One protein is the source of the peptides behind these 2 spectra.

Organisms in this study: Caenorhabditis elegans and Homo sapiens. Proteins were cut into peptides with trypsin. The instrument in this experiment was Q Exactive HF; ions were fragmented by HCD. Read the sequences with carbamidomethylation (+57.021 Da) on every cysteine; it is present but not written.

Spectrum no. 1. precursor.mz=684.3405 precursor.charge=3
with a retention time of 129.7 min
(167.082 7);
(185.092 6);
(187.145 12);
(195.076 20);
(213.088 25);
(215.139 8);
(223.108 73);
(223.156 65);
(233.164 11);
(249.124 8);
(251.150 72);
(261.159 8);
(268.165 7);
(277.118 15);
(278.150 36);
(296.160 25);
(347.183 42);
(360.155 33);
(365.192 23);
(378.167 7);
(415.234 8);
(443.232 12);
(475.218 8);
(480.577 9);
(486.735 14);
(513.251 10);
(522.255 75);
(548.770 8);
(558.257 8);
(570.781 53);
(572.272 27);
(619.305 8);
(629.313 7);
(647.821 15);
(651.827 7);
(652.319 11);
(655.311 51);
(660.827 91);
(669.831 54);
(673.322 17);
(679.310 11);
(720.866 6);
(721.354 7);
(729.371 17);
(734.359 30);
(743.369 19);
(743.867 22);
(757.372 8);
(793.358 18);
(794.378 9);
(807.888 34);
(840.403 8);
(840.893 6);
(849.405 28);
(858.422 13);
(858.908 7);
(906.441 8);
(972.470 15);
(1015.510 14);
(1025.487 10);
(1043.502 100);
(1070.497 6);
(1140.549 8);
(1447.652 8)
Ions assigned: 223.11 = y2, 251.15 = b2, 365.19 = b3, 757.37 = b7, 858.42 = b8, 972.47 = b9, 486.74 = b9²⁺, 1043.50 = b10, 522.26 = b10²⁺, 1140.55 = b11, 570.78 = b11²⁺, 619.31 = b12²⁺, 669.83 = b13²⁺, 743.37 = b14²⁺, 807.89 = b15²⁺, 347.18 = b3-H2O, 840.40 = b8-H2O, 1025.49 = b10-H2O, 513.25 = b10-H2O²⁺, 660.83 = b13-H2O²⁺, 734.36 = b14-H2O²⁺, 849.41 = b16-H2O²⁺, 906.44 = b17-NH3²⁺, 223.16 = a2, 1015.51 = a10, 187.15 = TL-CO internal, 215.14 = TL internal, 233.16 = LF-CO internal, 249.12 = TF internal, 261.16 = LF internal, 277.12 = FE internal, 278.15 = PPT-H2O internal, 296.16 = PPT internal, 360.16 = TFE-H2O internal, 378.17 = TFE internal, 443.23 = PPTF internal, 475.22 = PTFE internal, 572.27 = PPTFE internal, 673.32 = PPTFET internal, 743.87 = b14²⁺+i
Best hit: HINPTGHTNAPPTFETLFG
Est. probability: 99%

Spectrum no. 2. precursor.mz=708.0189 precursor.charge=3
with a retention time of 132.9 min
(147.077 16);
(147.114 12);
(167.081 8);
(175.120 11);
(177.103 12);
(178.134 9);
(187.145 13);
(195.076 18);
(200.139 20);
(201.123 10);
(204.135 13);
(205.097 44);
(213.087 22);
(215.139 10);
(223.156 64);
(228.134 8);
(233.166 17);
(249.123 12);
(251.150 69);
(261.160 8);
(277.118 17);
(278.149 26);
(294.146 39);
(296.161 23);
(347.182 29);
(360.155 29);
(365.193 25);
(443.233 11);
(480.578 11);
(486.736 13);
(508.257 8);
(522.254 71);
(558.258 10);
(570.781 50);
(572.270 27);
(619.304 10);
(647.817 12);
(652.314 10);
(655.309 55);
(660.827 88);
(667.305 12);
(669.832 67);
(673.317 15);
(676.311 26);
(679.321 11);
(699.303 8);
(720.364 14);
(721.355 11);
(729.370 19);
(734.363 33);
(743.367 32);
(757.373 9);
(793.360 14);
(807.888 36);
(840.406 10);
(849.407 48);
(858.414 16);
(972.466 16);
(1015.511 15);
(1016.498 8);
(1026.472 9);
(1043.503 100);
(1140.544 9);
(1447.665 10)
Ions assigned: 147.08 = y2, 294.15 = y3, 251.15 = b2, 365.19 = b3, 757.37 = b7, 972.47 = b9, 486.74 = b9²⁺, 1043.50 = b10, 522.25 = b10²⁺, 570.78 = b11²⁺, 619.30 = b12²⁺, 669.83 = b13²⁺, 743.37 = b14²⁺, 807.89 = b15²⁺, 347.18 = b3-H2O, 840.41 = b8-H2O, 1026.47 = b10-NH3, 660.83 = b13-H2O²⁺, 734.36 = b14-H2O²⁺, 849.41 = b16-H2O²⁺, 223.16 = a2, 1015.51 = a10, 177.10 = FG-CO internal, 187.15 = TL-CO internal, 200.14 = IN-CO internal, 205.10 = FG internal, 215.14 = TL internal, 228.13 = IN internal, 233.17 = LF-CO internal, 249.12 = TF internal, 261.16 = LF internal, 277.12 = FE internal, 278.15 = PPT-H2O internal, 296.16 = PPT internal, 572.27 = PPTFE internal, 673.32 = PPTFET internal
Best hit: HINPTGHTNAPPTFETLFGA
Est. probability: 99%

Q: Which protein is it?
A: Cuticle collagen 19 (col-19, P18835, Caenorhabditis elegans).

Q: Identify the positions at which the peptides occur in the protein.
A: HINPTGHTNAPPTFETLFG (59-77), HINPTGHTNAPPTFETLFGA (59-78).

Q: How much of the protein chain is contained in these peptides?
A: 7%, that is 20 of 289 residues.